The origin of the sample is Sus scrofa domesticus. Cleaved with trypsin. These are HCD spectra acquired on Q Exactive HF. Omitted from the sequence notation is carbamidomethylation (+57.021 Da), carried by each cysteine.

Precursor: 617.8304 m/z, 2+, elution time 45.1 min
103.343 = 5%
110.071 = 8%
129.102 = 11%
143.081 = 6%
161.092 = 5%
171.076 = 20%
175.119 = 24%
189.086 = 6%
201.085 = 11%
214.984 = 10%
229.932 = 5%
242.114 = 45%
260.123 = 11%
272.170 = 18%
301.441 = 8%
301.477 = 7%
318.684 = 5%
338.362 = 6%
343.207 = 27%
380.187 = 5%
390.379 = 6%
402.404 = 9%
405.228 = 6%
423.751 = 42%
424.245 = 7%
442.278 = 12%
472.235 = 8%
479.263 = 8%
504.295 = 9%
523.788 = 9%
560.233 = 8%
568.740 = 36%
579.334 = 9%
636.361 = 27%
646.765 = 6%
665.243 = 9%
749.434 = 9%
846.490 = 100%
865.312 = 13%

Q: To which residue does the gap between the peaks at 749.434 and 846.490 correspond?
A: Subtraction gives 97.056, which matches the residue mass of proline (P) (97.053).

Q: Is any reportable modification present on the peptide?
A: No modification to report.

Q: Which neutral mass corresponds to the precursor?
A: That works out to 1233.646 Da: (m/z − 1.00728) × 2.

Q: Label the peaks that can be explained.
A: 175.12 is y1 +R, 343.21 is y3 +PA, 442.28 is y4 +V, 579.33 is y5 +H, 636.36 is y6 +G, 318.68 is y6²⁺, 749.43 is y7 +L, 846.49 is y8 +P, 423.75 is y8²⁺, 523.79 is y10²⁺ +AE, 189.09 is b2 +ST, 260.12 is b3 +A, 479.26 is y9-H2O²⁺, 171.08 is b2-H2O, 242.11 is b3-H2O, 161.09 is a2, 201.09 is int AE, 504.30 is int PLGHV, 110.07 is immonium H

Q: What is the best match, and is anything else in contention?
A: STAEPLGHVPAR [0.99]

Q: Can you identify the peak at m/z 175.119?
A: m/z 175.119 is assigned as y1, that is, the last residue (R), charge 1+.

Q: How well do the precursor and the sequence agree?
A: We calculate m/z 617.8306, so the error is -0.3 ppm.

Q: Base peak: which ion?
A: m/z 846.490 is due to y8, that is, the last 8 residues (PLGHVPAR), charge 1+.